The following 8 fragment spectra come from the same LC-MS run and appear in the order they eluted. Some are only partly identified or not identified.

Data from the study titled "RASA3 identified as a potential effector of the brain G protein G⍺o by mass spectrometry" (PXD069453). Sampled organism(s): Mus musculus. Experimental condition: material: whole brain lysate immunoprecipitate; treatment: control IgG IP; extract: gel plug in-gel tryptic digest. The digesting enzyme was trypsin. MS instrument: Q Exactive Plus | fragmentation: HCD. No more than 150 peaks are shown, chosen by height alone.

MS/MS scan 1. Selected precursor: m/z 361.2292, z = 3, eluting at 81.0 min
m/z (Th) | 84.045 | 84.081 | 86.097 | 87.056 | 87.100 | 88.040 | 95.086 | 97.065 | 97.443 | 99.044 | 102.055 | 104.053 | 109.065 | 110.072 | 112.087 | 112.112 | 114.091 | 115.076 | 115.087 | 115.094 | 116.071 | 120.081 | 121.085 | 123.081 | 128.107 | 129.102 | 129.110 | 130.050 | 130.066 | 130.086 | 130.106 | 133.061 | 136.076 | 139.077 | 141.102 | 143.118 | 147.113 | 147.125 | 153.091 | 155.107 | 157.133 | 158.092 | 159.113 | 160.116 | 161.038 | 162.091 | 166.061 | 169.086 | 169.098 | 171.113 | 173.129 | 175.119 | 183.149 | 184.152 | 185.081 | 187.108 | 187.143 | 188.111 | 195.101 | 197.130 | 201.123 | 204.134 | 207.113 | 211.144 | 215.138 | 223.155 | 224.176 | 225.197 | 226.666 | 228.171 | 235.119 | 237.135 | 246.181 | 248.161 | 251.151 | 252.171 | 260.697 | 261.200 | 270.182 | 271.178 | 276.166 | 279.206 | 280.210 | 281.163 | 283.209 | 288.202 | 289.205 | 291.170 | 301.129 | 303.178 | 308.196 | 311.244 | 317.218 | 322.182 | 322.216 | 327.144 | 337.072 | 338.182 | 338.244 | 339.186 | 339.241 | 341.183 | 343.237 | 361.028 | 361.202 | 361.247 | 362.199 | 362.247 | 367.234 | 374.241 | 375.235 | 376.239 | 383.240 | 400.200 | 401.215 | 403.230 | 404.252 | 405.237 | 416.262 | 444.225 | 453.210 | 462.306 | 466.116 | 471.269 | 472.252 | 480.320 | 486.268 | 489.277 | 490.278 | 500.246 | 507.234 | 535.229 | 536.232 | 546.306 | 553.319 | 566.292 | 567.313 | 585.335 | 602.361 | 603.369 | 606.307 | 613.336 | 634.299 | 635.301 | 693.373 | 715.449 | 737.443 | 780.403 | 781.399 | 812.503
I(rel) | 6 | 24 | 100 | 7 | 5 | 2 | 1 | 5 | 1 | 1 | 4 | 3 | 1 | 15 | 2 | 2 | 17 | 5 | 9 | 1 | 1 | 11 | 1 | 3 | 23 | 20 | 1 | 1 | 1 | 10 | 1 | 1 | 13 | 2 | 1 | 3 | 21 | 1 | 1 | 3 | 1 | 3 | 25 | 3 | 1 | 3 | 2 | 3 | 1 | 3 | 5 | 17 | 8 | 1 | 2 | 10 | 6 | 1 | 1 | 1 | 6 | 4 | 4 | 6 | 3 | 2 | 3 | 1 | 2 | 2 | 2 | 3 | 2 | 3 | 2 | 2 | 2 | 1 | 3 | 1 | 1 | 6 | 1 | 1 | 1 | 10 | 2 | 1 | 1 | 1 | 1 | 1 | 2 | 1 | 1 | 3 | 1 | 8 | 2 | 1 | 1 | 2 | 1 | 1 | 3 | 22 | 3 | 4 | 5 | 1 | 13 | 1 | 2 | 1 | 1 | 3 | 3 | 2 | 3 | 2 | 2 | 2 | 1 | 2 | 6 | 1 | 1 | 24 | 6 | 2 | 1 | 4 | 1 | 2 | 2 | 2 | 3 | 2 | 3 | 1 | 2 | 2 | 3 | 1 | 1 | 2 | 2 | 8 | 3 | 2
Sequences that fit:
1. (ac)-VKPLLNSIR: fairly confident, 85%
Molecular formula: C49H88N14O13 | Theoretical neutral mass: 1080.6655 Da | Backbone bonds with an ion: 7 of 8 | Precursor neutral mass: 1080.666 Da
Fragment assignments: Imm-K-NH3 84.081, Imm-L/I 86.097, Imm-N 87.056, Imm-L/I isotope 87.100, Imm-R-NH3 112.087, a1 114.091, a1 isotope 115.094, y1-NH3 158.092, y1 175.119, b2-H2O 252.171, b2 270.182, y2-NH3 271.178, y2 288.202, y2 isotope 289.205, a3 339.241, b3 367.234, y3 375.235, y3 isotope 376.239, b4-H2O 462.306, y4-H2O 471.269, y4-NH3 472.252, b4 480.320, y4 489.277, y4 isotope 490.278, y5-NH3 585.335, y5 602.361, y5 isotope 603.369, y6 715.449, y7 812.503

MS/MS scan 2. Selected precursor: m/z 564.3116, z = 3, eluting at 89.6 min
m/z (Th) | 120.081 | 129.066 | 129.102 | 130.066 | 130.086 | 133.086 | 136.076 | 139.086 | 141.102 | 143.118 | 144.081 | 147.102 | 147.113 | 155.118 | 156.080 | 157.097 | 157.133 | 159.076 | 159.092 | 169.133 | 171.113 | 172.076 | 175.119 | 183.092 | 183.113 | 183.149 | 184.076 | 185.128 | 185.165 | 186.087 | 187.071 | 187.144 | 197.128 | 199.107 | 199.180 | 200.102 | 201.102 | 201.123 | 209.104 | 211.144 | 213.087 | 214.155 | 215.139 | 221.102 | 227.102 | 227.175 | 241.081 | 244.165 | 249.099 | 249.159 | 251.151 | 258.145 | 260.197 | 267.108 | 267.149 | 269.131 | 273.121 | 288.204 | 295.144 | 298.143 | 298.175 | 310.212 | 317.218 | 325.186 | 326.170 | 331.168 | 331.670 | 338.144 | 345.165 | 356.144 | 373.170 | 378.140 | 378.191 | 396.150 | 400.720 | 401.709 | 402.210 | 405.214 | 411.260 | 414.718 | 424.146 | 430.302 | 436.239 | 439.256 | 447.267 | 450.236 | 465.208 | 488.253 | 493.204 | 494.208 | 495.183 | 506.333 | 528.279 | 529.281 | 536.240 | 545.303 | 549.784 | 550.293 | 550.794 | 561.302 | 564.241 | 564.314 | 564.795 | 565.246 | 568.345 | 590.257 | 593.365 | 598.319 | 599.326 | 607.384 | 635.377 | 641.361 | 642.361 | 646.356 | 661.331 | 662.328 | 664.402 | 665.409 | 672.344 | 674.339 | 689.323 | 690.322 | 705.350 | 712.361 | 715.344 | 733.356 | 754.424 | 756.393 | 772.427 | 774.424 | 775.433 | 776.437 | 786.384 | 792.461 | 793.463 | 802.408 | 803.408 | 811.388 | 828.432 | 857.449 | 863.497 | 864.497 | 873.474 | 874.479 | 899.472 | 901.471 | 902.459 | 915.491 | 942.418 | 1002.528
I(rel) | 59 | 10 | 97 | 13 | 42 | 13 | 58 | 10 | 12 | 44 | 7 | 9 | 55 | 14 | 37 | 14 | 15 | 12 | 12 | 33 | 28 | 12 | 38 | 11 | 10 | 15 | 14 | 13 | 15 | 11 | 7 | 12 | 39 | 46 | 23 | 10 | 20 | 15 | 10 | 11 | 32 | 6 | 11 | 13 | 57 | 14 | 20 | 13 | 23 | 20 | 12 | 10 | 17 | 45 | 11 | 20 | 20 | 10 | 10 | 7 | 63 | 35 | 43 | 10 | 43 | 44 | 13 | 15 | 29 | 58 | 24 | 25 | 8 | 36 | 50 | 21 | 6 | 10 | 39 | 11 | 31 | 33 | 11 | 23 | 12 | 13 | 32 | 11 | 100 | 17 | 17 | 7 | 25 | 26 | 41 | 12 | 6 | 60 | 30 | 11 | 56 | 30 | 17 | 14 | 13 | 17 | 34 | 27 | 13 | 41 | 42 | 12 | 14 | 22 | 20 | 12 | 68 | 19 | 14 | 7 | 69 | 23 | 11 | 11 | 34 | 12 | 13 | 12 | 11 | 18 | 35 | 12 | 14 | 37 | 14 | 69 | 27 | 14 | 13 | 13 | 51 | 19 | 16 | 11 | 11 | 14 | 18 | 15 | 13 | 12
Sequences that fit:
1. (+26)-MKDKGEIAQAYIGLK: leaning, 75%
Precursor neutral mass: 1689.913 Da
Fragment assignments: y1-H2O 129.102, a1 130.066, y1-NH3 130.086, Imm-Y 136.076, y1 147.113, y2 260.197, b2-NH3 269.131, y3 317.218, AYIG internal 405.214, b7++ 414.718, y4 430.302, b8++ 450.236, b4 529.281, b10++ 549.784, parent+++ 564.314, y5 593.365, y6 664.402, y6 isotope 665.409, b6 715.344, y7-NH3 775.433, y7-NH3 isotope 776.437, y7 792.461, y7 isotope 793.463, b7 828.432, y8 863.497, y8 isotope 864.497, b8 899.472

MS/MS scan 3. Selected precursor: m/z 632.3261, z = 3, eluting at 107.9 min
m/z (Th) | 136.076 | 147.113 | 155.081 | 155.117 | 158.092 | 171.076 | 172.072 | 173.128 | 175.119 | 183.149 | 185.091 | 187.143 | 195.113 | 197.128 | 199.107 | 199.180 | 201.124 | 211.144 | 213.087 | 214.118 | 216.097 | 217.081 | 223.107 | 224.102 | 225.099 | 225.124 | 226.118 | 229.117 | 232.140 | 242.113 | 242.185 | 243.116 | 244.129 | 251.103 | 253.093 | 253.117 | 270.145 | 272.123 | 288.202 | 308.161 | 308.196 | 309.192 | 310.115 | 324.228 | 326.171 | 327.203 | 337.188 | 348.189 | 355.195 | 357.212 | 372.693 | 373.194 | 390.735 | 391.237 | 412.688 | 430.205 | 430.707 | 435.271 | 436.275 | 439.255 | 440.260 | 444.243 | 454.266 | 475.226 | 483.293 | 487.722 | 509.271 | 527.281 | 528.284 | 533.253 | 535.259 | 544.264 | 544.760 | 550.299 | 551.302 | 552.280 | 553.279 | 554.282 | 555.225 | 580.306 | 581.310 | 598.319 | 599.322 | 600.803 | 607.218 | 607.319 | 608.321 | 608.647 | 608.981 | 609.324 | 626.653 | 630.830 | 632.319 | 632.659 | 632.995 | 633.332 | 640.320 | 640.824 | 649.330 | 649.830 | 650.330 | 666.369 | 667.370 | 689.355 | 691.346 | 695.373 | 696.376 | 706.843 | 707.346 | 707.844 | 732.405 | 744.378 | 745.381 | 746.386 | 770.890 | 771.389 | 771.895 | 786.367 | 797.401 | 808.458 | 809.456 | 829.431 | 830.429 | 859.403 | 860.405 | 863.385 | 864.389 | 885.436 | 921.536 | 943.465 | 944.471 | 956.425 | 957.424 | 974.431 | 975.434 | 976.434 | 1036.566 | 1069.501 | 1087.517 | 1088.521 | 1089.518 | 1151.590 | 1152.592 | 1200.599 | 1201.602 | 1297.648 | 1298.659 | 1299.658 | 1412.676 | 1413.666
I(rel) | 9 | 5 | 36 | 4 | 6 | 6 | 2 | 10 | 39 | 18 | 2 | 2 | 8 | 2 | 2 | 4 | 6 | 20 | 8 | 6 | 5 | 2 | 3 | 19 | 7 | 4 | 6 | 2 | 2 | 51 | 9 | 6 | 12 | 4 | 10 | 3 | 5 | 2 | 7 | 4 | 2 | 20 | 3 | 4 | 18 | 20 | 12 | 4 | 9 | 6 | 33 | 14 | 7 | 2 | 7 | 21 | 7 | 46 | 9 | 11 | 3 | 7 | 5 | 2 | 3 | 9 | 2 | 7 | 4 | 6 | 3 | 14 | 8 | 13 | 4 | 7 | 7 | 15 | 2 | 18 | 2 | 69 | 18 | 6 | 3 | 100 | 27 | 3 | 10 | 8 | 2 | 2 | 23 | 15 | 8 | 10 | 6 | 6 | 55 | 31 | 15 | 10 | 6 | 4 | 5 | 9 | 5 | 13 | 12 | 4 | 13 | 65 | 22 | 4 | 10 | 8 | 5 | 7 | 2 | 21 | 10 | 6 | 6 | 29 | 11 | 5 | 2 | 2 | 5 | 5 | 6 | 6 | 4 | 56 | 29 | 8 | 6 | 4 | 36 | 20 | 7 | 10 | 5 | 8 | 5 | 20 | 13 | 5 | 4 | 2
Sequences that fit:
1. (+26)-AGSLKDPLLDDHGDFIR: fairly confident, 90%
Theoretical neutral mass: 1893.9585 Da | Backbone bonds with an ion: 15 of 16 | Precursor neutral mass: 1893.956 Da
Fragment assignments: b2 155.081, y1-NH3 158.092, SL-CO internal 173.128, y1 175.119, PL-CO internal 183.149, DP-CO internal 185.091, SL internal 201.124, PL internal 211.144, DP internal 213.087, a3 214.118, b3-H2O 224.102, DH-CO internal 225.099, LD internal 229.117, b3 242.113, LK internal 242.185, b3 isotope 243.116, KD internal 244.129, DH internal 253.093, y2 288.202, DHG internal 310.115, PLL internal 324.228, DPL internal 326.171, a4 327.203, b4-H2O 337.188, b7++ 348.189, b4 355.195, LKD internal 357.212, y6++ 372.693, y6++ isotope 373.194, y7++ 430.205, y7++ isotope 430.707, y3 435.271, y3 isotope 436.275, DPLL internal 439.255, DPLL internal isotope 440.260, SLKD internal 444.243, LKDP internal 454.266, b5 483.293, y8++ 487.722, y9-H2O++ 535.259, y9++ 544.264, y4 550.299, y4 isotope 551.302, PLLDD internal 554.282, b6-H2O 580.306, b6-H2O isotope 581.310, b6 598.319, b6 isotope 599.322, y10++ 600.803, y5 607.319, y5 isotope 608.321, y5 2nd isotope 609.324, parent-NH3+++ 626.653, y11-H2O++ 640.320, y11-H2O++ isotope 640.824, y11++ 649.330, y11++ isotope 649.830, y11++ 2nd isotope 650.330, b7 695.373, b7 isotope 696.376, y12++ 706.843, y12++ isotope 707.346, y12++ 2nd isotope 707.844, y6 744.378, y6 isotope 745.381, y6 2nd isotope 746.386, y13++ 770.890, y13++ isotope 771.389, y13++ 2nd isotope 771.895, b8 808.458, b8 isotope 809.456, y7 859.403, y7 isotope 860.405, b9 921.536, y8-H2O 956.425, y8-H2O isotope 957.424, y8 974.431, y8 isotope 975.434, y8 2nd isotope 976.434, b10 1036.566, y9-H2O 1069.501, y9 1087.517, y9 isotope 1088.521, y9 2nd isotope 1089.518, b11 1151.590, b11 isotope 1152.592, y10 1200.599, y10 isotope 1201.602, y11 1297.648, y11 isotope 1298.659, y11 2nd isotope 1299.658, y12 1412.676

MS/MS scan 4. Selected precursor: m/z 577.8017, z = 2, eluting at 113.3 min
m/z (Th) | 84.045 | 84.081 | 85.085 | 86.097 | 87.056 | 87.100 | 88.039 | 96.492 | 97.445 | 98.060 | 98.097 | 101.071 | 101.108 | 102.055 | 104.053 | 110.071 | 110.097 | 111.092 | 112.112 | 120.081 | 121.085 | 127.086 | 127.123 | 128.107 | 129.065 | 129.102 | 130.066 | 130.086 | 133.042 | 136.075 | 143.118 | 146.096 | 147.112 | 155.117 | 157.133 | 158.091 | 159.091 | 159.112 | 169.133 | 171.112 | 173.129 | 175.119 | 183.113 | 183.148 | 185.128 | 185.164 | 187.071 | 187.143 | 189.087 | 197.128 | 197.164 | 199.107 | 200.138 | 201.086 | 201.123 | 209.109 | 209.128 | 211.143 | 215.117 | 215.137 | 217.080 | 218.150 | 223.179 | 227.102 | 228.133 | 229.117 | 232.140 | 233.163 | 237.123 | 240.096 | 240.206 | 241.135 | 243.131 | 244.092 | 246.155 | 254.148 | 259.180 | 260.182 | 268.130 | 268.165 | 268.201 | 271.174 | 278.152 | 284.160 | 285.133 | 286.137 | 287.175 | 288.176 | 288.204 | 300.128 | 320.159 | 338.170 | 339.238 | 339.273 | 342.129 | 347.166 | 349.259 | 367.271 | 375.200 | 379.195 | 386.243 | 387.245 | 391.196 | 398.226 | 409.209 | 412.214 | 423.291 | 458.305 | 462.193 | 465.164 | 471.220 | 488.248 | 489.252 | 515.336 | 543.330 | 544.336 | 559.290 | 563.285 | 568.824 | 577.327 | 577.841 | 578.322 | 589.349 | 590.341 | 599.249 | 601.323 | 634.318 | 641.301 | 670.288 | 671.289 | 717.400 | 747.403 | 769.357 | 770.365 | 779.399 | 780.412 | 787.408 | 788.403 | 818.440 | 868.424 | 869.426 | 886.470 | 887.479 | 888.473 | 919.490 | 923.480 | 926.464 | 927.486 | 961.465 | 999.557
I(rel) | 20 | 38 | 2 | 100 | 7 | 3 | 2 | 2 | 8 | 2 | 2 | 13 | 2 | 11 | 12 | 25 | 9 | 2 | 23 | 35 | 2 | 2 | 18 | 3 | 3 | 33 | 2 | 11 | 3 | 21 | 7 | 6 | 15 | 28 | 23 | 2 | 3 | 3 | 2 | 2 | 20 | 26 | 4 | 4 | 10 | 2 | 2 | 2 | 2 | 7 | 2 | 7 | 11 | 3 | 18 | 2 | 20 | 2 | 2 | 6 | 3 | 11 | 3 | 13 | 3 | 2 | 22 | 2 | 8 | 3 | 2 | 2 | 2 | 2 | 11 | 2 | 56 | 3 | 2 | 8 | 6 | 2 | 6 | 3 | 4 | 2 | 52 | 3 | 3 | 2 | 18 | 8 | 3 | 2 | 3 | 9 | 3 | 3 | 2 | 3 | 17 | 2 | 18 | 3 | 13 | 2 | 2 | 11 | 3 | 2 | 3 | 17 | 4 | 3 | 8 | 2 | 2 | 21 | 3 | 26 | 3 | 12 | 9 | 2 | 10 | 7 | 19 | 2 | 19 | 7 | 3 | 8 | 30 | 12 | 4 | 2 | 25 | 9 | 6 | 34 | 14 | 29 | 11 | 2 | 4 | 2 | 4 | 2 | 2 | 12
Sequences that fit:
1. (+26)-FLVVAHDDGR: leaning, 65%
Precursor neutral mass: 1153.589 Da
Fragment assignments: Imm-L/I 86.097, Imm-L/I isotope 87.100, Imm-D 88.039, Imm-H 110.071, Imm-F 120.081, Imm-F isotope 121.085, a1 146.096, y1-NH3 158.091, y1 175.119, y2 232.140, a2 259.180, a2 isotope 260.182, b2 287.175, b2 isotope 288.176, y5++ 300.128, y3 347.166, b3 386.243, b3 isotope 387.245, y4 462.193, y5 599.249, y6 670.288, y6 isotope 671.289, y7 769.357, y7 isotope 770.365, y8 868.424, y8 isotope 869.426

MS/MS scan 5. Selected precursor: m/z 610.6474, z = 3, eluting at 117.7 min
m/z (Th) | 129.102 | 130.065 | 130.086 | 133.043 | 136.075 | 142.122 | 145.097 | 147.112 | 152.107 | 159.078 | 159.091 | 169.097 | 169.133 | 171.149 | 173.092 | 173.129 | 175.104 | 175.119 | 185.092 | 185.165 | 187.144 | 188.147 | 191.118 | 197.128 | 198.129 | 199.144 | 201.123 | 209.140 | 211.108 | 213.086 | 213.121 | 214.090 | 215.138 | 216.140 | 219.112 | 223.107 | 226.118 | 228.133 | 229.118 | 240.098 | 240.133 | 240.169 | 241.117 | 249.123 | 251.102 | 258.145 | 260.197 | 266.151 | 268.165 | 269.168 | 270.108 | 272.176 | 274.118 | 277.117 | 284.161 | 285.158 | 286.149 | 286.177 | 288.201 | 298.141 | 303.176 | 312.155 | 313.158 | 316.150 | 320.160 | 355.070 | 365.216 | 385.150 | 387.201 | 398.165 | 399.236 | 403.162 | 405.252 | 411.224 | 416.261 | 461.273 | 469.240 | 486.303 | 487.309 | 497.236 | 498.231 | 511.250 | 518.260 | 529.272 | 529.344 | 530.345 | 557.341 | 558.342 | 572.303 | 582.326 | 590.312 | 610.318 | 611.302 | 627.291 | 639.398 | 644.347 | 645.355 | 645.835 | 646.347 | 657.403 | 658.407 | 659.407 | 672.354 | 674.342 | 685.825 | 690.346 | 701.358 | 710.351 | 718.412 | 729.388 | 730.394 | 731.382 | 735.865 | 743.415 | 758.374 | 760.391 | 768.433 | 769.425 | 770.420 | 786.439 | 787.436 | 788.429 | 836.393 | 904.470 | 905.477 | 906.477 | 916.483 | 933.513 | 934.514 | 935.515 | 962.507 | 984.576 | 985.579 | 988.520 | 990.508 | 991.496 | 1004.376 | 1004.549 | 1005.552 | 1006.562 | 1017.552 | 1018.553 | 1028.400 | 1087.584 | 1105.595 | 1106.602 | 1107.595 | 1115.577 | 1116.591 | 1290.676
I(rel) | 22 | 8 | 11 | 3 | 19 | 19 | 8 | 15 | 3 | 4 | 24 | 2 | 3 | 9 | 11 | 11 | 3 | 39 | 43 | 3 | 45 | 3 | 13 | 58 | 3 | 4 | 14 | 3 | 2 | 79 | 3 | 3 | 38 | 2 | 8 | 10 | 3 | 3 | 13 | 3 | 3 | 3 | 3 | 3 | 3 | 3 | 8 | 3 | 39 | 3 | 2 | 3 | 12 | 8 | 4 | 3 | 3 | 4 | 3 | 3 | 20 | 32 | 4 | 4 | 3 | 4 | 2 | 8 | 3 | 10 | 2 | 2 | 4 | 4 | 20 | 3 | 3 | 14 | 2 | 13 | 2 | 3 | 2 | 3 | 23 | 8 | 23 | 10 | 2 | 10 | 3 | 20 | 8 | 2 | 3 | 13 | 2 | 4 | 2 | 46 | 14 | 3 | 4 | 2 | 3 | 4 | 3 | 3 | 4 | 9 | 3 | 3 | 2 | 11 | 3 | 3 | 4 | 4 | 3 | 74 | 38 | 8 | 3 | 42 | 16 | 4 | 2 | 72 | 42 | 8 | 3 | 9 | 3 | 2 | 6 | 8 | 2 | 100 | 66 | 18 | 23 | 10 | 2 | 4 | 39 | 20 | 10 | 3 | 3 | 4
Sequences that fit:
1. (+26)-ADVVESWIGEKENSLK: fairly confident, 85%
Theoretical neutral mass: 1828.9207 Da | Backbone bonds with an ion: 12 of 15 | Precursor neutral mass: 1828.920 Da
Fragment assignments: y1-H2O 129.102, y1-NH3 130.086, y1 147.112, Imm-W 159.091, a2 185.092, b2 213.086, b2 isotope 214.090, y2 260.197, a3 284.161, VES-H2O internal 298.141, b3 312.155, b3 isotope 313.158, VES internal 316.150, ESW-H2O internal 385.150, SWI internal 387.201, ESW internal 403.162, b4 411.224, y4 461.273, y5-H2O 572.303, y5 590.312, b6 627.291, y11++ 645.835, y12-H2O++ 701.358, y12++ 710.351, y6 718.412, y8 904.470, y8 isotope 905.477, y8 2nd isotope 906.477, y9 1017.552, y9 isotope 1018.553, y11 1290.676

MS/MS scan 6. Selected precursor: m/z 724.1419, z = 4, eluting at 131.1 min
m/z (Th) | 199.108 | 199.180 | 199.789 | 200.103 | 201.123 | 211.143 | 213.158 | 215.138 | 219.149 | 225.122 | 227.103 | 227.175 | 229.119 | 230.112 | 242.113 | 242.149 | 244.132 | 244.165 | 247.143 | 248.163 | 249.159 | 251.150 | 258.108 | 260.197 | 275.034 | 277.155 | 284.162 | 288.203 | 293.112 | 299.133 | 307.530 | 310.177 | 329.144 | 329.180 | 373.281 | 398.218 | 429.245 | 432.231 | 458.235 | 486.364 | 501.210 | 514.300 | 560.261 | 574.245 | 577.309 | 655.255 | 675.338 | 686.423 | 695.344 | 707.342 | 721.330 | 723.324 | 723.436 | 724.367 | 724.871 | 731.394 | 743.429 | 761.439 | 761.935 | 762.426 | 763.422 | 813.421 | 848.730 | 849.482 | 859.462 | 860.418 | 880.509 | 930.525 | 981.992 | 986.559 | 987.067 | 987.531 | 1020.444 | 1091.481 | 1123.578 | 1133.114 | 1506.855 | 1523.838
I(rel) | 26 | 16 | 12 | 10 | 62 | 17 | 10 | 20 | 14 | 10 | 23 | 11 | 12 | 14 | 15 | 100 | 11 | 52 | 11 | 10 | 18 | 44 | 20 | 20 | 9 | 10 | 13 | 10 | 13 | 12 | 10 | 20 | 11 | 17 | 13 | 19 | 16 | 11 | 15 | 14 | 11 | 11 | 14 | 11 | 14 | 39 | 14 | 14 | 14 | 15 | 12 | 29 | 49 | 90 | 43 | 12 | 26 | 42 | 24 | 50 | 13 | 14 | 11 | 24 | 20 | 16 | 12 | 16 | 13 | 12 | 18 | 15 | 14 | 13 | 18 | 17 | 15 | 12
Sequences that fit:
1. GALSTAQEYLVTHPSGRDPDTPILIIK isolated at M+1: fairly confident, 90%
Molecular formula: C129H210N34O41 | Theoretical neutral mass: 2891.5393 Da | Backbone bonds with an ion: 7 of 26 | Precursor neutral mass: 2892.538 Da (M+1 peak)
Fragment assignments: b3 242.149, y2 260.197, b4 329.180, y3 373.281, y4 486.364, y14++ 761.439, y14++ isotope 761.935, b19-H2O++ 981.992, y18++ 986.559, y18++ isotope 987.067

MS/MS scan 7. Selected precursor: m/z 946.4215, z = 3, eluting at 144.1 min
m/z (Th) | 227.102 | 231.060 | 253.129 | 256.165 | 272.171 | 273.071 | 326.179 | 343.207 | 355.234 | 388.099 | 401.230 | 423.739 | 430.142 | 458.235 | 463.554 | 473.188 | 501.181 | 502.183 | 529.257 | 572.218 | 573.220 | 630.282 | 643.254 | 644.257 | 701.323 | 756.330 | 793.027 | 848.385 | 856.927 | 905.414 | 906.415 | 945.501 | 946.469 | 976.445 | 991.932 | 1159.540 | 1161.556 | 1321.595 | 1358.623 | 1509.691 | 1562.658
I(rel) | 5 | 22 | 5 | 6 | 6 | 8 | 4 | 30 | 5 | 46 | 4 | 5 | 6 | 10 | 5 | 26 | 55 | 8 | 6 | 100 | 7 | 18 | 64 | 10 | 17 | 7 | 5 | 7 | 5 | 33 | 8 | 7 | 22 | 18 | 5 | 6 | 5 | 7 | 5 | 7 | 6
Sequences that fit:
1. C(cam)PGDAAAGDGDGDEDEDRPAGPRAPPLR isolated at M+3: tentative, 55%
Precursor neutral mass: 2836.243 Da (M+3 peak)
Fragment assignments: y6++ 355.234, b4 430.142, a5 473.188, b5 501.181, b5 isotope 502.183, b6 572.218, b6 isotope 573.220, b7 643.254, b7 isotope 644.257

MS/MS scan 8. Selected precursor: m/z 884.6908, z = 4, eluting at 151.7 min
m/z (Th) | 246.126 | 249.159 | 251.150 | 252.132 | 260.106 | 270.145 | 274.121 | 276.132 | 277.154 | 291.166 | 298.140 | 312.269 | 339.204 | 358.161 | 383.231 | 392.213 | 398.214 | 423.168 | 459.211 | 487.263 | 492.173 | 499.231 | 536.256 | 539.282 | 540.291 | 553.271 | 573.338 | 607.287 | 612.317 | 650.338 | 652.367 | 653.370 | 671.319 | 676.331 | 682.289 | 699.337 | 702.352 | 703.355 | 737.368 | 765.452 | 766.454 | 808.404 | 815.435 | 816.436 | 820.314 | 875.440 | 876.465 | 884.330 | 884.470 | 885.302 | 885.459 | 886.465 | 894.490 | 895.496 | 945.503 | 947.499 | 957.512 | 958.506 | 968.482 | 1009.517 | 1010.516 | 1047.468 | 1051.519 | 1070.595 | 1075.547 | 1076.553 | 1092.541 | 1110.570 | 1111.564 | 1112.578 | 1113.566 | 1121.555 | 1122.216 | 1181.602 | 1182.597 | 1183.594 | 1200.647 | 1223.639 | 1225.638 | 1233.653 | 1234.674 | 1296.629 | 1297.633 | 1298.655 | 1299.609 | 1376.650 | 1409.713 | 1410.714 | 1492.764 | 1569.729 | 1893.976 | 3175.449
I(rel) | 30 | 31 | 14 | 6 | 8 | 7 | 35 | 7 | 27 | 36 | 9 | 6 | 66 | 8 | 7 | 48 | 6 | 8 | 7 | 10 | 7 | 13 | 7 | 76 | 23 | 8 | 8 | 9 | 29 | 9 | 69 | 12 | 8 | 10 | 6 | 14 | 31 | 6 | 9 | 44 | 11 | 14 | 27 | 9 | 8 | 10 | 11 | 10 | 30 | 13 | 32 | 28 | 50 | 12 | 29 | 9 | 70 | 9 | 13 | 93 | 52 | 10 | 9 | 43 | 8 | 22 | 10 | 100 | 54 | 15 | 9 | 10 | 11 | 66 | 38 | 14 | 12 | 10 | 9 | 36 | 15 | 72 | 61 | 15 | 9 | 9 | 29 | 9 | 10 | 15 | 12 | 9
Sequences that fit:
1. TAPLQC(cam)ISM(ox)AEGHTKPILC(cam)LDATDELLFTGSK isolated at M+2: fairly confident, 90%
Molecular formula: C152H249N39O51S3 | Theoretical neutral mass: 3532.7252 Da | Backbone bonds with an ion: 15 of 31 | Precursor neutral mass: 3534.734 Da (M+2 peak)
Fragment assignments: C(cam)I-CO internal 246.126, b3-H2O 252.132, b3 270.145, C(cam)I internal 274.121, y3 291.166, PLQ internal 339.204, DEL internal 358.161, b4 383.231, y4 392.213, TDEL internal 459.211, PLQC(cam) internal 499.231, y5 539.282, y5 isotope 540.291, PLQC(cam)I internal 612.317, y6 652.367, y6 isotope 653.370, b6 671.319, y7 765.452, y7 isotope 766.454, y8 894.490, y8 isotope 895.496, y9 1009.517, y9 isotope 1010.516, y10 1110.570, y10 isotope 1111.564, y11 1181.602, y11 isotope 1182.597, y11 2nd isotope 1183.594, y12 1296.629, y12 isotope 1297.633, y13 1409.713, y13 isotope 1410.714, y14 1569.729